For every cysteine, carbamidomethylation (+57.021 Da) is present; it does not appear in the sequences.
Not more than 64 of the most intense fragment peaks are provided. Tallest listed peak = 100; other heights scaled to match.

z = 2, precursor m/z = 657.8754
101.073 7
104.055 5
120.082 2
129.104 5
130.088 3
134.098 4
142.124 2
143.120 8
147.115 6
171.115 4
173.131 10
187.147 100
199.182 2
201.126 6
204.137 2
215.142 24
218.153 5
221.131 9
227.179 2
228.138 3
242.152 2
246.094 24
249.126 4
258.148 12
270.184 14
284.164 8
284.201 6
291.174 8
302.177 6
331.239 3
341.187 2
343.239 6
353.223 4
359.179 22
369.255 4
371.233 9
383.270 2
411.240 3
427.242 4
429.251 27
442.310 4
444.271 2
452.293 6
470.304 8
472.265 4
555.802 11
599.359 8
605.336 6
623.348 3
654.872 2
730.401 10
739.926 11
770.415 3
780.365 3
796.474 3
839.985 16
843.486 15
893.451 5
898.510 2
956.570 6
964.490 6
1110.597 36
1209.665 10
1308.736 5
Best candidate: MNLILMGLPGAGK
Match probability: 99%
Could also be: none close
Chemical formula: C58H103N15O15S2
Error: +12.4 ppm
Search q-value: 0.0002
Measured neutral mass: 1313.736 Da
Residues the ladder does not order: M1-N2, G7-L8, P9-A11
Peak identities:
101.073 7 n/a
104.055 5 imm M
120.082 2 n/a
129.104 5 y1-H2O
130.088 3 y1-NH3
134.098 4 n/a
142.124 2 n/a
143.120 8 n/a
147.115 6 y1
171.115 4 n/a
173.131 10 n/a
187.147 100 n/a
199.182 2 n/a
201.126 6 n/a
204.137 2 y2
215.142 24 n/a
218.153 5 n/a
221.131 9 n/a
227.179 2 n/a
228.138 3 n/a
242.152 2 n/a
246.094 24 b2
249.126 4 n/a
258.148 12 y3-NH3
270.184 14 n/a
284.164 8 n/a
284.201 6 n/a
291.174 8 n/a
302.177 6 n/a
331.239 3 n/a
341.187 2 n/a
343.239 6 n/a
353.223 4 n/a
359.179 22 b3
369.255 4 n/a
371.233 9 n/a
383.270 2 n/a
411.240 3 n/a
427.242 4 n/a
429.251 27 y5
442.310 4 n/a
444.271 2 a4
452.293 6 n/a
470.304 8 n/a
472.265 4 b4
555.802 11 n/a
599.359 8 y7
605.336 6 n/a
623.348 3 n/a
654.872 2 n/a
730.401 10 y8
739.926 11 n/a
770.415 3 n/a
780.365 3 n/a
796.474 3 n/a
839.985 16 n/a
843.486 15 y9
893.451 5 n/a
898.510 2 n/a
956.570 6 y10
964.490 6 n/a
1110.597 36 n/a
1209.665 10 n/a
1308.736 5 n/a

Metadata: Sample conditions: material: bacterial cells; medium: meat simulation medium; time: exponential growth phase. Proteins were subjected to digestion with trypsin. Spectra from Q Exactive HF-X, fragmentation method HCD.